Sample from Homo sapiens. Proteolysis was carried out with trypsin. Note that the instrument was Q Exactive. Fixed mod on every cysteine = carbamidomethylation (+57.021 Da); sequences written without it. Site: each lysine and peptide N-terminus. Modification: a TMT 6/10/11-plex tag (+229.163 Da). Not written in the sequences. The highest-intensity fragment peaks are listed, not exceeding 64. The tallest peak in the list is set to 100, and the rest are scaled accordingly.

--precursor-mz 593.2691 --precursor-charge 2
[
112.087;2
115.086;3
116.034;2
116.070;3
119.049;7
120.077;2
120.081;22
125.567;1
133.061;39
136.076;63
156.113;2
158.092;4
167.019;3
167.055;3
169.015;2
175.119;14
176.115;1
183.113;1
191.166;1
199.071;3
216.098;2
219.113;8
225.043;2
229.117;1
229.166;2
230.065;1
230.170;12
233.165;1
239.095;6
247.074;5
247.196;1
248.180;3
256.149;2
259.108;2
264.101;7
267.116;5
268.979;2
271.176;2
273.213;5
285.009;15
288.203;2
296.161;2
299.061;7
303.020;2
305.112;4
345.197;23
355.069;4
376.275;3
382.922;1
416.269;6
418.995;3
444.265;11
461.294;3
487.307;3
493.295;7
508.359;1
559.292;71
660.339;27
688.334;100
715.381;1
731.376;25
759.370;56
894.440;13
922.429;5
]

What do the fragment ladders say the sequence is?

The neutral mass of the precursor (m/z 593.2691, 2+) is 1184.524 Da.

Start at 1.007 (a proton) and follow the b series from the N-terminus:
b1 345.197: +344.190 = D with the terminal +229.16
b2 444.265: +99.068 = V
b3 559.292: +115.027 = D
b4 688.334: +129.042 = E
b5 759.370: +71.036 = A
b6 922.429: +163.059 = Y
Subtract the last b ion from the whole peptide (MH+, less water): 245.09 = a mass that would fit M + N

Combined: DVDEAY<245.09>. These steps give only the mass of each gap.

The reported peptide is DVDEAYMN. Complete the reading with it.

MN accounts for the 245.09 gap (calc. 245.083).
Total: 1184.522 Da calculated, 1184.524 Da from the precursor.

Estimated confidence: secure, 99%
Marked peaks:
- b4, 688.334
- b3, 559.292
- immonium Y, 136.076
- b5, 759.370
- y1, 133.061
- a4, 660.339
- a5, 731.376
- b1, 345.197
- a6, 894.440
- tag ion, 230.170
- b2, 444.265
- y2, 264.101
- a2, 416.269
- y2-NH3, 247.074
- b6, 922.429
- y1-NH3, 116.034